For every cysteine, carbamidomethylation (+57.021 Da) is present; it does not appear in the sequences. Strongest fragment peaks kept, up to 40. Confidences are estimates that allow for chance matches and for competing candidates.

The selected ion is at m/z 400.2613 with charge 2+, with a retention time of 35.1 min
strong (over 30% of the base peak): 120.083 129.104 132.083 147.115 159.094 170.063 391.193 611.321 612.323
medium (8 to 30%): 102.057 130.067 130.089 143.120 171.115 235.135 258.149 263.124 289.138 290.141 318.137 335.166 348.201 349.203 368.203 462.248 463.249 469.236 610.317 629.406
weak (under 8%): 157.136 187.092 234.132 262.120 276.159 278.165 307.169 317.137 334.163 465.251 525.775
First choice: AVAIGIQK
Probability correct: 85%
Competing matches: n/a
Modifications: none; Formula: C36H66N10O10; Theoretical neutral mass: 798.4963 Da; Precursor error: +14.6 ppm; Explained intensity: 13%; Bonds covered: 2 of 7; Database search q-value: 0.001; Source protein: Ketose-bisphosphate aldolase (BTBSAS_50064, A0A1D2KES5); Location: 221-228; Protein's organism: Brochothrix thermosphacta; Neutral mass: 798.508 Da; Stretches of unproven order: A1-V2, A3-Q7
Annotated peaks:
y1 147.115
y1-17 130.089
a2 143.120
y2-17 258.149
y6 629.406
b2 171.115

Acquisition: Experimental condition: material: bacterial cells; medium: meat simulation medium; time: exponential growth phase. The sample was digested using trypsin. How were the spectra acquired? On Q Exactive HF-X, using HCD.